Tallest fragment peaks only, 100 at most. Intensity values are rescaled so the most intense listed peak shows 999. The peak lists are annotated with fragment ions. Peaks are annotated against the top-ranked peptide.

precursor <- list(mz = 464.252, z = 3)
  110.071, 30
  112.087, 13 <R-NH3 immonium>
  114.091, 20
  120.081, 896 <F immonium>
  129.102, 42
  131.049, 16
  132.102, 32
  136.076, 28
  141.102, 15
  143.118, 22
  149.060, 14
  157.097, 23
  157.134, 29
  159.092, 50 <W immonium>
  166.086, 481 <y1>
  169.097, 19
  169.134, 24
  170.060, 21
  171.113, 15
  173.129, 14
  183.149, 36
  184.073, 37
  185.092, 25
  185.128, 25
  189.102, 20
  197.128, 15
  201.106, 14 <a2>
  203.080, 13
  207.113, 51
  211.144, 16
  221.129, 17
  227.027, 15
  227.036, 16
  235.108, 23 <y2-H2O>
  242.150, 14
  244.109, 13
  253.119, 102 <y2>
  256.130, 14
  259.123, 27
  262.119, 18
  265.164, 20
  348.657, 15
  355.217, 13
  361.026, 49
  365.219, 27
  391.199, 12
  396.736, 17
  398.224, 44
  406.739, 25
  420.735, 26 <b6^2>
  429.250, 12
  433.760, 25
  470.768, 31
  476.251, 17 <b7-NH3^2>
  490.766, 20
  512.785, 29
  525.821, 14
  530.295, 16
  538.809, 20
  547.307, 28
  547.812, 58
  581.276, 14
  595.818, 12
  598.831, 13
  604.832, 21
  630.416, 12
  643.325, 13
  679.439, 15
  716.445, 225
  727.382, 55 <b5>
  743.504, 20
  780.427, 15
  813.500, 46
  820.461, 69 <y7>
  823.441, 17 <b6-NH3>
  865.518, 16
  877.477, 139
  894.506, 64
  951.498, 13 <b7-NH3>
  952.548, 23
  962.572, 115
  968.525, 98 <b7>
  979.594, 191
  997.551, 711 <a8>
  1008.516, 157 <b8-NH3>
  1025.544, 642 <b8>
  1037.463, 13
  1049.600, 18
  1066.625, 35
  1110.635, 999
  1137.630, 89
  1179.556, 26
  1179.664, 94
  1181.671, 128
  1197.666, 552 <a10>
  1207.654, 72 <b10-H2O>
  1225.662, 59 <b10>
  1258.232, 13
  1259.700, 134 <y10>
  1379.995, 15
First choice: MPWRRLQGISF (high)
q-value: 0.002 | From protein: DNA-directed RNA polymerase I subunit RPA1 (POLR1A, O95602) | Taxon: Homo sapiens | Precursor neutral mass: 1389.734 Da

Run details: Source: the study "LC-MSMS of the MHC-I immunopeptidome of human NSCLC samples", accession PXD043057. The sample analysed here came from Homo sapiens. Sample details: material: lung tumor tissue; clinical group: non-small cell lung carcinoma; extract: MHC class I immunoprecipitation (W6/32), eluted peptides. The peptides under study were measured in the absence of a protease digestion step. Instrument for these spectra: orbitrap.